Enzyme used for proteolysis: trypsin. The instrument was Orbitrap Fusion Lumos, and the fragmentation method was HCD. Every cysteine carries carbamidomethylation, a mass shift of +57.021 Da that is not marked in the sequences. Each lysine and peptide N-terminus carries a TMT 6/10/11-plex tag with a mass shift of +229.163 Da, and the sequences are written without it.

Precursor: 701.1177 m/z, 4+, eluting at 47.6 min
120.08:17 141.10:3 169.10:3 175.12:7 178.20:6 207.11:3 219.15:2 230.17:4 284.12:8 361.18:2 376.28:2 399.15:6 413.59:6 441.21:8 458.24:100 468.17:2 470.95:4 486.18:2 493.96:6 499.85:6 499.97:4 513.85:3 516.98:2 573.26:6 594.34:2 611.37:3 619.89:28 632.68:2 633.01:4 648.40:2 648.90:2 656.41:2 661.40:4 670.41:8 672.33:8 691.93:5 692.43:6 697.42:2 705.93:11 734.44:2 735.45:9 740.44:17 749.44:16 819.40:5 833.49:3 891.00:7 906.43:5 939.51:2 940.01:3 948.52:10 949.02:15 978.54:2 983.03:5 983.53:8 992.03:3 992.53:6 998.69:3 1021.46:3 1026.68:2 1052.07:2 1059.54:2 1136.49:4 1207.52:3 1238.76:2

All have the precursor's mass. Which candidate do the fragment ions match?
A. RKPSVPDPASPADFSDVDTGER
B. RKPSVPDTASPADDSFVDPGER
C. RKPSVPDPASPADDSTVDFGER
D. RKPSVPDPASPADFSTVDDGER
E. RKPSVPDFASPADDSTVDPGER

The answer is B. Number of matched b and y ions: 7 for A, 26 for B, 7 for C, 7 for D and 10 for E.

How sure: 0.99
Annotated peaks:
- 175.12: y1
- 361.18: y3
- 458.24: y4
- 573.26: y5
- 672.33: y6
- 819.40: y7
- 906.43: y8
- 1021.46: y9
- 1136.49: y10
- 1207.52: y11
- 1026.68: b5
- 513.85: b5^2+
- 1238.76: b7
- 619.89: b7^2+
- 413.59: b7^3+
- 670.41: b8^2+
- 705.93: b9^2+
- 470.95: b9^3+
- 749.44: b10^2+
- 499.97: b10^3+
- 833.49: b12^2+
- 891.00: b13^2+
- 594.34: b13^3+
- 948.52: b14^2+
- 632.68: b14^3+
- 992.03: b15^2+
- 441.21: y4-17
- 611.37: b7-17^2+
- 661.40: b8-18^2+
- 697.42: b9-17^2+
- 740.44: b10-18^2+
- 939.51: b14-18^2+
- 940.01: b14-17^2+
- 983.03: b15-18^2+
- 998.69: a5
- 141.10: PA-28 internal
- 169.10: PA internal
- 284.12: PAD internal
- 399.15: PADD internal
- 486.18: PADDS internal
- 120.08: Imm-F
- 230.17: cleaved tag
- 633.01: b14^3+ M+1
- 949.02: b14^2+ M+1
- 983.53: b15-18^2+ M+1
- 992.53: b15^2+ M+1